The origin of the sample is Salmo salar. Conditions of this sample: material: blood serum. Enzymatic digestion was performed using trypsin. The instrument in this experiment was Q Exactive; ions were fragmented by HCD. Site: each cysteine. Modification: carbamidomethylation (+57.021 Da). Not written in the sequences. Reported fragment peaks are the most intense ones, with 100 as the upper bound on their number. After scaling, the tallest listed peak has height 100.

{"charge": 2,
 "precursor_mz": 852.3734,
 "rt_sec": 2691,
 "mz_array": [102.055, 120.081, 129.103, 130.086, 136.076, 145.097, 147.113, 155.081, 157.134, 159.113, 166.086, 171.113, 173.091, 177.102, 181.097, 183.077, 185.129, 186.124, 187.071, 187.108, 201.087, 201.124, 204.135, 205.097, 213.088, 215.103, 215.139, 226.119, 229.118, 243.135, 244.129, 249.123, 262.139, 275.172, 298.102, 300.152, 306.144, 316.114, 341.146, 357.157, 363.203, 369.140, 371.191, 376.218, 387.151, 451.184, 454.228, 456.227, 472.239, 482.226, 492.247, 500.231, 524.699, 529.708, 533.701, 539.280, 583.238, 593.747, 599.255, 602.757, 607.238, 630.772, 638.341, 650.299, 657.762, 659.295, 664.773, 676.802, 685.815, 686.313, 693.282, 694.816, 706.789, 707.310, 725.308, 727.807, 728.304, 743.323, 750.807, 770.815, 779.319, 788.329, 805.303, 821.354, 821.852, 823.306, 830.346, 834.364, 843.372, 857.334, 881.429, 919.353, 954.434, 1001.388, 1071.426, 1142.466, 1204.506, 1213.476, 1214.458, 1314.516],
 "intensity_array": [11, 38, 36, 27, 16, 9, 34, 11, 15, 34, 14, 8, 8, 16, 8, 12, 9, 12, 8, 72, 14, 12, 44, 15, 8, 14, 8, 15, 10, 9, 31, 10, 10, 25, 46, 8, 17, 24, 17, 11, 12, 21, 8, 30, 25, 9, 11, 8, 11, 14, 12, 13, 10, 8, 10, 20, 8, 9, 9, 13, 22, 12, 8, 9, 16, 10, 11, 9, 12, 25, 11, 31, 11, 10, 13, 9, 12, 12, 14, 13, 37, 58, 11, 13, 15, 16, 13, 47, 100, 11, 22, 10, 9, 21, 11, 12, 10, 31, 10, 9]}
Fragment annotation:
ion	m/z
y1 +K	147.11
y2 +G	204.14
y3 +A	275.17
y4 +T	376.22
y5 +Y	539.28
y6 +V	638.34
y9 +GGE	881.43
y12 +AVD[Cation:Ca]	1204.51
y12^2	602.76
y13^2 +I	659.30
y14^2 +A	694.82
b2 +EA	201.09
b3 +D	316.11
b4 +A	387.15
b5 +I	500.23
b8 +AVD[Cation:Ca]	823.31
y1-H2O	129.10
y1-NH3	130.09
y2-H2O	186.12
y2-NH3	187.11
y12-H2O^2	593.75
y13-H2O^2	650.30
y14-H2O^2	685.82
y14-NH3^2	686.31
y15-H2O^2	743.32
b2-H2O	183.08
b3-H2O	298.10
b4-H2O	369.14
b5-H2O	482.23
b8-H2O	805.30
b10-H2O	919.35
a1	102.06
a2	173.09
a5	472.24
prec-H2O^2	843.37
internal AI-CO	157.13
internal AV	171.11
internal AI	185.13
internal AD	187.07
internal EV-CO	201.12
internal EV	229.12
internal DAI	300.15
internal ADAI	371.19
immonium Y	136.08
Rank 1: EADAIAVDGGEVYTAGK with a calcium ion in place of two protons (+37.947 Da) (unlocalised) (90%)
Neutral mass: 1702.732 Da